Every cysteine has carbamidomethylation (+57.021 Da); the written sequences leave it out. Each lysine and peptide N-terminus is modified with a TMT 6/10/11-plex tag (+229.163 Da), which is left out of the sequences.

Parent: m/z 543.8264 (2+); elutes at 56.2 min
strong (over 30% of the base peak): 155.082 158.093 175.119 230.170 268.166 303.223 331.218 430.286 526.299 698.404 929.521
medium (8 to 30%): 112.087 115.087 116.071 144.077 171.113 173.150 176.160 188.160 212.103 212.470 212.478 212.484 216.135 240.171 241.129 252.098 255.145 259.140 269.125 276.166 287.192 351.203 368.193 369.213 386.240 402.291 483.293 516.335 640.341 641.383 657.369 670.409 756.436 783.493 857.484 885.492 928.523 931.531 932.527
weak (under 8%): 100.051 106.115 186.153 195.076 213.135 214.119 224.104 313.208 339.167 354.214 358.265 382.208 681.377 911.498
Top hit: TVNPGITR (fairly high)
Modifications: only the fixed ones; Molecular formula: C44[13C]4H84N13[15N]O14; Monoisotopic mass: 1085.6396 Da; Mass error: -1.2 ppm; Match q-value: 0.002; Peptide ends: one end was not made by the enzyme; Stretches of unproven order: N3-P4
Matched peaks:
112.087: R-NH3 immonium
155.082: int PG
158.093: y1-NH3
171.113: int GI
175.119: y1
212.103: int NP
214.119: int VN
230.170: cleaved tag
259.140: y2-NH3
268.166: int PGI
269.125: int NPG
276.166: y2
303.223: a1
331.218: b1
368.193: int VNPG
369.213: int PGIT
382.208: int NPGI
402.291: a2
430.286: b2
516.335: a3
526.299: y5-NH3
640.341: y6-NH3
641.383: b4
657.369: y6
670.409: a5
681.377: b5-NH3
698.404: b5
756.436: y7

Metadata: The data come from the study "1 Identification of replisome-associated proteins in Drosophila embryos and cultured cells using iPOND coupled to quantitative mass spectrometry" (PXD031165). Species sampled: Drosophila melanogaster. The sample: material: whole embryos; time: 3-5 h after egg laying (post-MZT); extract: iPOND streptavidin pull-down of EdU-labelled nascent chromatin; multiplexed conditions: EdU pulse and thymidine chase replicates. Enzymatic digestion was performed using trypsin. Dissociation method: HCD.